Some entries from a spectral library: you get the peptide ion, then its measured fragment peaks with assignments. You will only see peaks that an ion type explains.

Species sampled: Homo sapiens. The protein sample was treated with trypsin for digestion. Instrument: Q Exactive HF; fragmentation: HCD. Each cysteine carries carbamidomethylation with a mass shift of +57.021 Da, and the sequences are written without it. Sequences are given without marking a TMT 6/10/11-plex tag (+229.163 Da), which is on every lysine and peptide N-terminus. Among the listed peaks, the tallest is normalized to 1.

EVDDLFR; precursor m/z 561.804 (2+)
112.09(0.07) (imm R-NH3);120.08(0.62) (imm F);157.11(0.03) (y1-H2O);158.09(0.18) (y1-NH3);175.12(0.56) (y1);201.12(0.03) (int DL-CO);229.12(0.04) (int DL);230.17(0.41) (whole tag);233.16(0.06) (int LF-CO);261.16(0.03) (int LF);
305.16(0.17) (y2-NH3);322.19(0.07) (y2);330.13(0.10) (int VDD);331.22(0.12) (a1);344.14(0.03) (int DDL);359.21(0.23) (b1);418.24(0.05) (y3-NH3);430.29(0.05) (a2);435.27(0.42) (y3);458.28(0.10) (b2);
533.27(0.02) (y4-NH3);550.30(0.22) (y4);573.31(0.26) (b3);648.30(0.03) (y5-NH3);665.32(0.02) (y5);670.33(0.03) (b4-H2O);688.33(1.00) (b4);764.39(0.08) (y6);773.42(0.04) (a5);801.42(0.12) (b5)
Probability: 0.99